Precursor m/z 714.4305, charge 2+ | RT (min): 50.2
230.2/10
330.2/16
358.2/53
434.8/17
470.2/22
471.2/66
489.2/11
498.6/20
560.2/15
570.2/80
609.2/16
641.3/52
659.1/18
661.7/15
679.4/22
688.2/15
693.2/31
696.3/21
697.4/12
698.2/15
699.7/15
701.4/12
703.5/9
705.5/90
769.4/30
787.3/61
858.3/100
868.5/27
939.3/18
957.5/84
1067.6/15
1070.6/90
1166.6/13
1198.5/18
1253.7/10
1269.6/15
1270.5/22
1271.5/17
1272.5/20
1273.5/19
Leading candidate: [+229.1629]-QLVAGAVAGAVSR (99%)
Modifications: a TMT 6/10/11-plex tag on the N-terminus; Molecular formula: C59[13C]4H111N18[15N]O18; Share of listed intensity explained: 71%; Bonds covered: 11 of 12; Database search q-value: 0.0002; Protein match: Mitochondrial adenyl nucleotide antiporter SLC25A23 (Slc25a23, Q6GQS1); Position in protein: 187-199; Taxon: Mus musculus; Stretches of unproven order: G9-A10
What each peak is: a1 or y7++ 330.2 | b1 358.2 | b2 471.2 | y5 489.2 | y6 560.2 | b3 570.2 | b4 641.3 | y7 659.1 | b5 698.2 | parent-H2O++ 705.5 | b6 769.4 | y9 787.3 | y10 858.3 | b7 868.5 | b8 or y11-H2O 939.3 | y11 957.5 | b10 1067.6 | y12 1070.6 | b11 1166.6 | b12 1253.7

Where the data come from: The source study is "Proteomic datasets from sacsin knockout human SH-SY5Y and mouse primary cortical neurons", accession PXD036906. Organism of origin: Mus musculus. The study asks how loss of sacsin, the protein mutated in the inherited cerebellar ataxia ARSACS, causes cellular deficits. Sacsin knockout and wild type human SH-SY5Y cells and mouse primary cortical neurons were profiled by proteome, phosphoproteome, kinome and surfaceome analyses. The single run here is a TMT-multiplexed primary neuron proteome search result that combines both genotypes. Protease: trypsin. Fragmentation = CID. Fragment m/z values are accurate only to about 0.5.